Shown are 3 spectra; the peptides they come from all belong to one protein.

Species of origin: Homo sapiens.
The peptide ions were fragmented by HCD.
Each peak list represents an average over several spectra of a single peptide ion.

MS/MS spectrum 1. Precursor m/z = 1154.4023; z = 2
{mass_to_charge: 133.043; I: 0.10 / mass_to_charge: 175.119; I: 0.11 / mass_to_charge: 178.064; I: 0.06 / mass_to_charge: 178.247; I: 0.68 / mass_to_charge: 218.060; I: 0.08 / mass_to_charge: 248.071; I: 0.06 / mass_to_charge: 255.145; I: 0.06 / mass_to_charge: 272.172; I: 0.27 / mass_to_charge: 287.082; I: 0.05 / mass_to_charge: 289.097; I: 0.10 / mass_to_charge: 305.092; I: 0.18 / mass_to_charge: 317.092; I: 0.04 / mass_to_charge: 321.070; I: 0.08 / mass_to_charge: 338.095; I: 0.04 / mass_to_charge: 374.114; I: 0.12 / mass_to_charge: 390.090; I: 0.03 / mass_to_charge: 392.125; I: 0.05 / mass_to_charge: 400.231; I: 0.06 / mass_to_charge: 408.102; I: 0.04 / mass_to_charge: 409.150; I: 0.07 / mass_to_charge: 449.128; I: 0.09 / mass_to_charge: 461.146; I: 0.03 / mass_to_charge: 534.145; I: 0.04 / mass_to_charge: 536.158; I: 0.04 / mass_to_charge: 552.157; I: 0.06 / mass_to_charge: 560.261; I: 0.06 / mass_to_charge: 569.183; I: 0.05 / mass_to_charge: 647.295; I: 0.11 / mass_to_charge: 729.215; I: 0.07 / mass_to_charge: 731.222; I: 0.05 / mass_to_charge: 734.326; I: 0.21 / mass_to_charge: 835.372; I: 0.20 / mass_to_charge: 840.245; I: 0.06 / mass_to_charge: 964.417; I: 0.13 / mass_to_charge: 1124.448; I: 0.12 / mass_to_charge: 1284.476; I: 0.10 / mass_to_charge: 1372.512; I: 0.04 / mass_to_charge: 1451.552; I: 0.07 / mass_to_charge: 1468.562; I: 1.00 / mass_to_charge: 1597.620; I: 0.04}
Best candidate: C(cam)GSSC(cam)C(cam)QPSC(cam)C(cam)ETSSC(cam)QPR, 99%
Interpreted peaks: y12 1468.562; y2 272.172; y6 734.326; y7 835.372; b3 305.092; y8 964.417; y9 1124.448; b4-H2O 374.114; y5 647.295; y1 175.119; y10 1284.476; a1 133.043; int(C(cam)Q) 289.097; int(C(cam)C(cam)Q) 449.128; int(C(cam)C(cam)) 321.070; b2 218.060; y3 400.231; y2-NH3 255.145; b5 552.157; b7 840.245; int(SC(cam)) 248.071; y4 560.261; b4 392.125; b3-H2O 287.082; b5-H2O 534.145; int(SC(cam)C(cam)) 408.102; int(SC(cam)C(cam)Q) 536.158; int(SC(cam)C(cam)-H2O) 390.090

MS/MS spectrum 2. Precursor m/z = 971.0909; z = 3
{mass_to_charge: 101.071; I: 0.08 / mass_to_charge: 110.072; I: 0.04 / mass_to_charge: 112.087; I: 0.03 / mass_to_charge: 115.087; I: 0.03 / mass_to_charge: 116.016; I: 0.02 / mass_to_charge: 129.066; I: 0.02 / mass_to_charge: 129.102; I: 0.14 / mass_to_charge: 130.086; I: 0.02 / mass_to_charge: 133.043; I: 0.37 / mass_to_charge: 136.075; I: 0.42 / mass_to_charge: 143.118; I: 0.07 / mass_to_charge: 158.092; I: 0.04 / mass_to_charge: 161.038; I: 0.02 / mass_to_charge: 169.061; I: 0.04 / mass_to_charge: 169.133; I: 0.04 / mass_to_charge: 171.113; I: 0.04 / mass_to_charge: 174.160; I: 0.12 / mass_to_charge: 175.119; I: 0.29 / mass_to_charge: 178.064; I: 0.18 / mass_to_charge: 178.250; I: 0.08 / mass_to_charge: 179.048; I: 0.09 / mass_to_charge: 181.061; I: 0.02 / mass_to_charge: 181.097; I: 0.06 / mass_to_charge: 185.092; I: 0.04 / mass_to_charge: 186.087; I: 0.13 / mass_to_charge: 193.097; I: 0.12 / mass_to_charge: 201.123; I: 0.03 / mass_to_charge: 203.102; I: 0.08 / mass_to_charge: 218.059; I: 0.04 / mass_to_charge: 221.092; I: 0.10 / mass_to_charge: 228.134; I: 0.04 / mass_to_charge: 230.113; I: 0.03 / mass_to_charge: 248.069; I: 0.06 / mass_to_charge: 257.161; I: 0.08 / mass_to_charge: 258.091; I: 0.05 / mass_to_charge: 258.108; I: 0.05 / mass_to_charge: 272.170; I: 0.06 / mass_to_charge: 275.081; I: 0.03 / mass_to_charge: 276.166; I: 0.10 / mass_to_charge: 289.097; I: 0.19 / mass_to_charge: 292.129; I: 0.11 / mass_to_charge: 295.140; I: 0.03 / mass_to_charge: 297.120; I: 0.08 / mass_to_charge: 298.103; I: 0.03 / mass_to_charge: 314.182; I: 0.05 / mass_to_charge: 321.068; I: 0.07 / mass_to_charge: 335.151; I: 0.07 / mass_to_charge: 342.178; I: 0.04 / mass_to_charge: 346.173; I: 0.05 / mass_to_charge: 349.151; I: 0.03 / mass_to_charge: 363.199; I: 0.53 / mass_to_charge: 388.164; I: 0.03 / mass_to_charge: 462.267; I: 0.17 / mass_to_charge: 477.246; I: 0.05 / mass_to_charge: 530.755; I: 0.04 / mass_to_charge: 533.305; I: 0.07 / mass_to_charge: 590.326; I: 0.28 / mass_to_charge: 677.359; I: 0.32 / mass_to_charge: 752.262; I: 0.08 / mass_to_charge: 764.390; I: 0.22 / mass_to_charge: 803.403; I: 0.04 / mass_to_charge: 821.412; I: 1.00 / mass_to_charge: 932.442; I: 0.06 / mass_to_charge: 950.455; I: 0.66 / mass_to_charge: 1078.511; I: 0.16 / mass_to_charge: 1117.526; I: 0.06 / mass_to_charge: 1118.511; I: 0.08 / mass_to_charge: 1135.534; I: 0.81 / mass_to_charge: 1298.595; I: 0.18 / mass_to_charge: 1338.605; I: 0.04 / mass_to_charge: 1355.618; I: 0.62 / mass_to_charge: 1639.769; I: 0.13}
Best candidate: YQTSSC(cam)GTGC(cam)GIGGGIGYGQEGSSGAVSTR, 99%
Interpreted peaks: y9 821.412; y12 1135.534; y10 950.455; y14 1355.618; y3 363.199; Y immonium 136.075; C(cam) immonium 133.043; y7 677.359; y1 175.119; y6 590.326; y8 764.390; y13 1298.595; y4 462.267; y11 1078.511; y18 1639.769; int(GQ) 186.087; int(GY-CO) 193.097; b2 292.129; y2 276.166; int(GY) 221.092; Q immonium 101.071; y12-NH3 1118.511; y5 533.305; int(GI-CO) 143.118; y10-H2O 932.442; y12-H2O 1117.526; int(SC(cam)) 248.069; int(QE) 258.108; y3-NH3 346.173; int(C(cam)G) 218.059; y11-H2O(2+) 530.755; int(GI) 171.113; y1-NH3 158.092; int(GIG) 228.134; y9-H2O 803.403; int(QT) 230.113; int(GC(cam)G) 275.081; int(GC(cam)GI) 388.164; R-NH3 immonium 112.087; int(YGQ) 349.151; int(GA) 129.066

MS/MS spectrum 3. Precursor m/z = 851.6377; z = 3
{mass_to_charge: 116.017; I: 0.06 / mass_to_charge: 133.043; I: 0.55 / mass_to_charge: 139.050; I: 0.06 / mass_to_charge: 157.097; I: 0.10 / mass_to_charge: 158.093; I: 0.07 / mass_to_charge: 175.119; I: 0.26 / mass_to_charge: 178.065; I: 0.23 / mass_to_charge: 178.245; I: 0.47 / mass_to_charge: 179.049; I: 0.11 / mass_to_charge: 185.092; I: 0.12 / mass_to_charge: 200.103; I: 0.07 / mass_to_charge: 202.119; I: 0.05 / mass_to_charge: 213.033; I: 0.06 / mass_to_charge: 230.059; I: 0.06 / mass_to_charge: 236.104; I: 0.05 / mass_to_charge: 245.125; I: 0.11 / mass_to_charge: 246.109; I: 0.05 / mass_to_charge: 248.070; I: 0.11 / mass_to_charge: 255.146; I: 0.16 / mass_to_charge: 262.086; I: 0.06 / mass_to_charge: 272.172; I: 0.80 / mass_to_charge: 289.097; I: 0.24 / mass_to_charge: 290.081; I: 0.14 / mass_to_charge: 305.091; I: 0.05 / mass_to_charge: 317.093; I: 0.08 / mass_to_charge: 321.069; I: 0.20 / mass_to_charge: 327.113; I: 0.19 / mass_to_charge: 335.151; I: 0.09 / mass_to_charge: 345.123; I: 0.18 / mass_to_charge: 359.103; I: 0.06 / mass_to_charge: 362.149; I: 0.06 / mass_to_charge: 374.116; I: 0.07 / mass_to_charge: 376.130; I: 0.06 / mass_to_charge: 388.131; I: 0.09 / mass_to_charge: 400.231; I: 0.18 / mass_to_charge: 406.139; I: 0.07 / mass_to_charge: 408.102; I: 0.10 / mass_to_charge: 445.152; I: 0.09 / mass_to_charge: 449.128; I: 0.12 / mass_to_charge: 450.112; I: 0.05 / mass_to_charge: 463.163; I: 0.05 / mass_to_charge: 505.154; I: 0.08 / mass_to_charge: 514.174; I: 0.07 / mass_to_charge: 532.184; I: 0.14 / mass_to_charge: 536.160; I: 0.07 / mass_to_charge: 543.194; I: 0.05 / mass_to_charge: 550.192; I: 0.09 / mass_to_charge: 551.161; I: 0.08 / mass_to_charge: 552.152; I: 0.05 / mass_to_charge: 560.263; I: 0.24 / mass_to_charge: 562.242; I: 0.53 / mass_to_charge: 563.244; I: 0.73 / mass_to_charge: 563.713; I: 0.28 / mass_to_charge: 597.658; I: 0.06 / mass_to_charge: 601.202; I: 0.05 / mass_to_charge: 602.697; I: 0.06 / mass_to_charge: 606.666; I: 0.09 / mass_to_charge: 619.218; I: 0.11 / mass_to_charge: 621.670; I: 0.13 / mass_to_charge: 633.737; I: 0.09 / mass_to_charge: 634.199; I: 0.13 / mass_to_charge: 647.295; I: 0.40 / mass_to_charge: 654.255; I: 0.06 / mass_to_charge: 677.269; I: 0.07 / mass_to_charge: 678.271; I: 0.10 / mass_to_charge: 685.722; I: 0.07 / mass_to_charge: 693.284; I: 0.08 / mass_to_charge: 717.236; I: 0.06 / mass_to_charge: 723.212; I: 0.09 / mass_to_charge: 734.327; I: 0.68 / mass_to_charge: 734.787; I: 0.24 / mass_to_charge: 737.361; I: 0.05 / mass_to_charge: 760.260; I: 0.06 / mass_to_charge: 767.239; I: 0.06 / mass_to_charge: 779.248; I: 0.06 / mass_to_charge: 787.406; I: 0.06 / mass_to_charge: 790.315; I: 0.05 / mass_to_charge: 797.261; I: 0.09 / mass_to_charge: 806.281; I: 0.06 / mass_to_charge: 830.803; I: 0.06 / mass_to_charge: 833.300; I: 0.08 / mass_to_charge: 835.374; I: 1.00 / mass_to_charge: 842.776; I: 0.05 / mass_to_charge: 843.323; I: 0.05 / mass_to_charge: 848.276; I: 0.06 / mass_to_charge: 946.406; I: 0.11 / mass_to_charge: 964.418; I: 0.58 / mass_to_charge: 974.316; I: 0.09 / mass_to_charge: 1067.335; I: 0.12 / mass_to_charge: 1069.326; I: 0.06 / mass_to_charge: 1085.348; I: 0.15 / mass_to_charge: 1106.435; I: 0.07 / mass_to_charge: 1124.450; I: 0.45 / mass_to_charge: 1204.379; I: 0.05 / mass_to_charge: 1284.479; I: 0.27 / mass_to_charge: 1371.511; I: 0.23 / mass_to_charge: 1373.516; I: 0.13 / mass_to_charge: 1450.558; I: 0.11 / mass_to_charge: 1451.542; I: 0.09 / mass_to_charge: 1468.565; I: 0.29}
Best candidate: SGTC(cam)GSSC(cam)C(cam)QPSC(cam)C(cam)ETSSC(cam)QPR, 99%
Interpreted peaks: y7 835.374; y2 272.172; y6 734.327; y8 964.418; C(cam) immonium 133.043; y9 1124.450; y5 647.295; y12 1468.565; y10 1284.479; y1 175.119; y12(2+) 734.787; int(C(cam)Q) 289.097; y4 560.263; y11 1371.511; int(C(cam)C(cam)) 321.069; int(PSC(cam)-H2O) 327.113; y3 400.231; int(PSC(cam)) 345.123; y2-NH3 255.146; b10 1085.348; b6-H2O 532.184; int(C(cam)E) 290.081; int(PSC(cam)C(cam)E) 634.199; int(PS) 185.092; b10-H2O 1067.335; int(C(cam)C(cam)Q) 449.128; b7-H2O 619.218; y8-H2O 946.406; int(SC(cam)) 248.070; y12-H2O 1450.558; int(PS-CO) 157.097; int(SC(cam)C(cam)) 408.102; b8 797.261; b5-H2O 445.152; y10-H2O(2+) 633.737; b4-H2O 388.131; y12-NH3 1451.542; b6 550.192; int(PSC(cam)C(cam)) 505.154; int(C(cam)C(cam)ET) 551.161; y9-H2O 1106.435; b4 406.139; int(SC(cam)C(cam)Q) 536.160; y1-NH3 158.093; int(TC(cam)) 262.086; int(SC(cam)-H2O) 230.059; b8-H2O 779.248; int(SC(cam)Q) 376.130; b3 246.109; int(C(cam)C(cam)E) 450.112; int(C(cam)GS) 305.091; b5 463.163

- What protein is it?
  Keratin-associated protein 1-1 (KRTAP1-1, Q07627).

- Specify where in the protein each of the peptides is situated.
  SGTCGSSCCQPSCCETSSCQPR (17-38), CGSSCCQPSCCETSSCQPR (20-38), YQTSSCGTGCGIGGGIGYGQEGSSGAVSTR (86-115).

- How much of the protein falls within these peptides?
  The sequence coverage is 52 of 177 residues, equal to 29%.